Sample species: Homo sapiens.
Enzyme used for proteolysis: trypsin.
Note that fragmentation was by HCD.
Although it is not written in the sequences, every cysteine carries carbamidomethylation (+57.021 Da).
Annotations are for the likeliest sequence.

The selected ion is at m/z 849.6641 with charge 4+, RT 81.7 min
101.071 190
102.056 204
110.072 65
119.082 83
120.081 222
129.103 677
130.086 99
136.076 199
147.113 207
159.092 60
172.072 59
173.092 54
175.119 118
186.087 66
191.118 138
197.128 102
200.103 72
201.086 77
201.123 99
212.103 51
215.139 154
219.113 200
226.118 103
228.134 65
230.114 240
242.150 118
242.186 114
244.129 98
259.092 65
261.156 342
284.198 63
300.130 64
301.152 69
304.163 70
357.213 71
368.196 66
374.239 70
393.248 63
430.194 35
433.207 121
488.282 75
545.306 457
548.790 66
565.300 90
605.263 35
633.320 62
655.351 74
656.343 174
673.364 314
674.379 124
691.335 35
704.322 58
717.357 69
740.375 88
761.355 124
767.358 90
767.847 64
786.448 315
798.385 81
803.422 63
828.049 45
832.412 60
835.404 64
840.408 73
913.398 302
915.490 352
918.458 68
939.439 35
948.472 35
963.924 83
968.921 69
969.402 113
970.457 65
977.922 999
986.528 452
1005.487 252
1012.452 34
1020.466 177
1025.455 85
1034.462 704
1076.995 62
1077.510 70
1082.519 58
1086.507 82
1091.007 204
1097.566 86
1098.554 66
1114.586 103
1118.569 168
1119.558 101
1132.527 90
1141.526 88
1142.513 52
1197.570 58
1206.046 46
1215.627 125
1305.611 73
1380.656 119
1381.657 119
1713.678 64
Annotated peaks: {"101.071": "Q immonium", "102.056": "E immonium", "129.103": "y1-H2O", "130.086": "y1-NH3", "136.076": "Y immonium", "147.113": "y1", "172.072": "internal GN", "173.092": "internal AE-CO", "186.087": "internal QG", "197.128": "internal LT-H2O", "200.103": "internal QA", "201.086": "internal AE", "201.123": "internal IS", "212.103": "internal TQ-H2O", "215.139": "internal LT", "228.134": "internal NI", "230.114": "internal TQ", "242.150": "internal IQ", "242.186": "b2", "244.129": "y2-NH3", "259.092": "internal EE", "261.156": "y2", "300.130": "internal QGN", "301.152": "internal TQA", "357.213": "b3", "374.239": "y3", "430.194": "internal TQAE", "488.282": "y4", "545.306": "y5", "548.790": "y10-H2O++", "656.343": "y6-NH3", "673.364": "y6", "717.357": "b6", "761.355": "b19+++", "786.448": "y7", "913.398": "b15++", "915.490": "y8", "968.921": "b16-H2O++", "969.402": "b16-NH3++", "977.922": "b16++", "986.528": "y9", "1025.455": "b17-H2O++", "1034.462": "b17++", "1091.007": "b18++", "1097.566": "y10-NH3", "1114.586": "y10", "1132.527": "b19-H2O++", "1141.526": "b19++", "1215.627": "y11", "1305.611": "b22++"}
Peptide matches: {"LKN(deam)SCISEEERDAYEELLTQAEIQGNINK": "99%"}
Chemical formula: C142H231N39O55S
Theoretical neutral mass: 3394.6198 Da
Precursor error: +2.2 ppm
Explained intensity: 68%
From protein: Ras GTPase-activating-like protein IQGAP2 (IQGAP2, Q13576)
Location: 272-300
Precursor neutral mass: 3394.627 Da
Order taken from the database: L1-K2, S4-I6, S7-E15